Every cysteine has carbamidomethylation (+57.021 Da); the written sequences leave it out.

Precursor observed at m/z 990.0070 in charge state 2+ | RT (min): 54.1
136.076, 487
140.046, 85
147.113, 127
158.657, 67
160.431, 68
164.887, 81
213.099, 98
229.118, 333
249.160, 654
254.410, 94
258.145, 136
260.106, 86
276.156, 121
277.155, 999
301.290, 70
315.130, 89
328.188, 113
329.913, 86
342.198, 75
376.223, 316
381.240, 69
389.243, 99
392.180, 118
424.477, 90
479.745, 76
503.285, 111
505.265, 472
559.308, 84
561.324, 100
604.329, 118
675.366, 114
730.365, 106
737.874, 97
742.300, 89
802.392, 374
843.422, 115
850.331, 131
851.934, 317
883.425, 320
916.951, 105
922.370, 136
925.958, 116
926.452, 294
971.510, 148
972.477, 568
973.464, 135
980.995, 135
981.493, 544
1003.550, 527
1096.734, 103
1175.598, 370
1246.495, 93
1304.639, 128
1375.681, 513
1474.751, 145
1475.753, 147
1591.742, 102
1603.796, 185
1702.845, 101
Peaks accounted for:
mz,ion
147.11,y1 +K
276.16,y2 +E
389.24,y3 +I
503.29,y4 +N
1003.55,y8
1175.60,y10 +GD
1304.64,y11 +E
1375.68,y12 +A
1474.75,y13 +V
737.87,y13++
1603.80,y14 +E
802.39,y14++
1702.85,y15 +V
851.93,y15++
277.16,b2 +YL
376.22,b3 +V
505.27,b4 +E
604.33,b5 +V
675.37,b6 +A
916.95,b16++
258.15,y2-H2O
843.42,b8-H2O
730.37,b13-NH3++
249.16,a2
981.00,parent-H2O++
981.49,parent-NH3++
229.12,int VE
328.19,int VEV
136.08,imm Y
1475.75,y13 iso1
Putative IDs: {"YLVEVAEGDSRKENIEK": "secure"}
Molecular formula: C85H139N23O31; Calculated mass: 1978.0007 Da; Protein's organism: Nematostella vectensis; Order not fixed by the main ion series: Y1-L2, G8-D9, S10-E13

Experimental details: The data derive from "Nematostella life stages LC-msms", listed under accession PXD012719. Sample organism: Nematostella vectensis. The proteins were cleaved with trypsin. MS/MS on Q Exactive, fragmentation by HCD.